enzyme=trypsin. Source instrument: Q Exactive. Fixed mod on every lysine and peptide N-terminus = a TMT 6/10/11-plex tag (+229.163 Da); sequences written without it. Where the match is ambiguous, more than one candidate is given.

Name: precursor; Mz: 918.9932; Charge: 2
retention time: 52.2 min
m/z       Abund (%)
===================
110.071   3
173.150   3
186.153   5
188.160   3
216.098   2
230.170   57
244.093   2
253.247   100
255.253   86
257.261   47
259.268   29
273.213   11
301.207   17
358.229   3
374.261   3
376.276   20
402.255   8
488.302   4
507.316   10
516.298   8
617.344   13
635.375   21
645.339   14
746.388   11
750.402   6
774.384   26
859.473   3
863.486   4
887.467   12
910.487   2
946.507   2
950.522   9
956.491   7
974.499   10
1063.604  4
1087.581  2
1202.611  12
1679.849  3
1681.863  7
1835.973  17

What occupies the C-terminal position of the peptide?
Residue: lysine (K).

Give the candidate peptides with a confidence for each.
* ATNEELSLDQMK (0.99)

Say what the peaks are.
376.276: y1
507.316: y2
635.375: y3
750.402: y4
863.486: y5
950.522: y6
1063.604: y7
301.207: b1
402.255: b2
516.298: b3
645.339: b4
774.384: b5
887.467: b6
974.499: b7
1087.581: b8
1202.611: b9
956.491: b7-H2O
273.213: a1
374.261: a2
488.302: a3
617.344: a4
746.388: a5
859.473: a6
946.507: a7
910.487: parent-NH3++
230.170: cleaved tag

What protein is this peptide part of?
Poly [ADP-ribose] polymerase (KIW84_074439, A0A9D4VTX5, Pisum sativum), residues 68 to 79.

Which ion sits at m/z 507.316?
Assignment for m/z 507.316: y2, i.e. the last 2 residues (MK), charge 1+.

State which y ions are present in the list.
y1, y2, y3, y4, y5, y6 and y7.

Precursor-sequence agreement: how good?
The expected m/z is 918.9925, making the error +0.8 ppm.